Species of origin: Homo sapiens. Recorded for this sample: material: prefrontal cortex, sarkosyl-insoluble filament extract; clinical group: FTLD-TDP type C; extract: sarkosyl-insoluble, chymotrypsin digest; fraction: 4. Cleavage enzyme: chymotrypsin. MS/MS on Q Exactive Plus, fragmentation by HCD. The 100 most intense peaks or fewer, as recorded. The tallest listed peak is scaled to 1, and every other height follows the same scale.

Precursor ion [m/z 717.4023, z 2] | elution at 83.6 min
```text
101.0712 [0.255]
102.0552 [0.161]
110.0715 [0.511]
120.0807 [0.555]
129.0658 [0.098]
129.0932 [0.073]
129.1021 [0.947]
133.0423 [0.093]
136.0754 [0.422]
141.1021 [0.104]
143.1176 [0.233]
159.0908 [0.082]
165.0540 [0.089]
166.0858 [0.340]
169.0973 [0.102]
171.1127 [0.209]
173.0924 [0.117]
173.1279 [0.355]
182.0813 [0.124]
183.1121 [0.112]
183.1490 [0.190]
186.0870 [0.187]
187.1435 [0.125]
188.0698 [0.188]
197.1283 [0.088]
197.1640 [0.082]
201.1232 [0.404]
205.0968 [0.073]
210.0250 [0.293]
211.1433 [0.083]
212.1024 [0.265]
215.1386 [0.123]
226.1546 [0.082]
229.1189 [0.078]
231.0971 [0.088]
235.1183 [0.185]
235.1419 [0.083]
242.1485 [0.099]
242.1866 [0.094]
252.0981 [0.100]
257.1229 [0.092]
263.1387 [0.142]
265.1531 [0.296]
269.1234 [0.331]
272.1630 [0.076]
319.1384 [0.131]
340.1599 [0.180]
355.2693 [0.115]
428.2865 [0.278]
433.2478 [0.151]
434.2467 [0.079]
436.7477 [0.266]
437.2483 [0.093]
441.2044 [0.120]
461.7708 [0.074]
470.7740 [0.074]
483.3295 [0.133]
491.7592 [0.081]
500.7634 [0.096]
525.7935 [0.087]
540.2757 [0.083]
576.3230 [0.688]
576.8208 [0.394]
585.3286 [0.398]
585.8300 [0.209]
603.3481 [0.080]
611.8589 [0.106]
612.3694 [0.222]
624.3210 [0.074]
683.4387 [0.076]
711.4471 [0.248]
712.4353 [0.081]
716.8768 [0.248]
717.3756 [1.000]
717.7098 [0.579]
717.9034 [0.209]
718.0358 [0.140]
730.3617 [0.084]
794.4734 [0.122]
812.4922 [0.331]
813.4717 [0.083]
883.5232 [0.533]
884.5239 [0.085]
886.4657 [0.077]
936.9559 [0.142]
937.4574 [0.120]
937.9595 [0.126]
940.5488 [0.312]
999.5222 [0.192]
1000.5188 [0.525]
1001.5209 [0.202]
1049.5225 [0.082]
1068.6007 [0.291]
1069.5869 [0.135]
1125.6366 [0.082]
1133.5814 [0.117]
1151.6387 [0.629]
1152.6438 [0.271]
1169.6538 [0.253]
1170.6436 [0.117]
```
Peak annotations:
166.0858: y1
265.1531: y2
242.1866: b2
355.2693: b3
483.3295: b4
612.3694: b5
711.4471: b6
812.4922: b7
883.5232: b8
940.5488: b9
470.7740: b9^2
1068.6007: b10
1169.6538: b11
585.3286: b11^2
794.4734: b7-18
461.7708: b9-18^2
525.7935: b10-18^2
1151.6387: b11-18
576.3230: b11-18^2
683.4387: a6
257.1229: AGQ internal
101.0712: imm(Q)
102.0552: imm(E)
120.0807: imm(F)
576.8208: b11-18^2 13C
585.8300: b11^2 13C
884.5239: b8 13C
1152.6438: b11-18 13C
Peptide matches:
- KILQEVTAGQTVF - confident
Elemental formula: C65H108N16O20
Calculated mass: 1432.7926 Da
Intensity explained: 36%
Source protein: Platelet-activating factor acetylhydrolase 2, cytoplasmic (PAFAH2, Q99487)